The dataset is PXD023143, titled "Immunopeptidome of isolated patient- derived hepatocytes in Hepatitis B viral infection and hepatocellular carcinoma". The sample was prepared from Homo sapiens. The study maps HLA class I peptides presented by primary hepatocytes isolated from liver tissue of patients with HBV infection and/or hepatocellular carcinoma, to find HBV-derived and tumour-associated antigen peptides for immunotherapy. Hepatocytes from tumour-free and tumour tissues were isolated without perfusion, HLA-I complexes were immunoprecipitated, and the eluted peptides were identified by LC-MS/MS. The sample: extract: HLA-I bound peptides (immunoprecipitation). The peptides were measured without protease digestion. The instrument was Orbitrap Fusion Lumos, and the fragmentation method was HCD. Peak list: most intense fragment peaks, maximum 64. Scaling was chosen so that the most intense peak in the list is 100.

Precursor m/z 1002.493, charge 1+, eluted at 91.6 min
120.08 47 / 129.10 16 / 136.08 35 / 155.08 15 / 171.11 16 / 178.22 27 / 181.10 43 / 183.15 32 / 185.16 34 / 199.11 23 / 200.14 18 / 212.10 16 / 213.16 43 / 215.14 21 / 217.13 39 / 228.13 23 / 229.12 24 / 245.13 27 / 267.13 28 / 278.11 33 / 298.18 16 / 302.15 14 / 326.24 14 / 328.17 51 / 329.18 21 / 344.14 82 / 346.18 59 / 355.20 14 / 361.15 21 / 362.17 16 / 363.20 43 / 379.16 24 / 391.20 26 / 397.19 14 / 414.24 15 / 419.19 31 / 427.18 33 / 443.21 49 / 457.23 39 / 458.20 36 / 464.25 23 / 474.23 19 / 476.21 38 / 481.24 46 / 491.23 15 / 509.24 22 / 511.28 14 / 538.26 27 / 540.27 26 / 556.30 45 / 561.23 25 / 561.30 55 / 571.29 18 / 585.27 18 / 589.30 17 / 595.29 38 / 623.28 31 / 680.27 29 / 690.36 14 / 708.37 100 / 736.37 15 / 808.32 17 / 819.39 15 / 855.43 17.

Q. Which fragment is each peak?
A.
y2 +TF	267.13
y8	855.43
b2 +FP	245.13
b3 +T	346.18
b4 +Y	509.24
b6 +GG	623.28
b7 +I	736.37
b4-18	491.23
a2	217.13
a4	481.24
a6	595.29
a7	708.37
immonium F	120.08
immonium Y	136.08

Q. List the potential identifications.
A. FPTYGGITF [0.99]

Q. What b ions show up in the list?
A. b2, b3, b4, b6 and b7.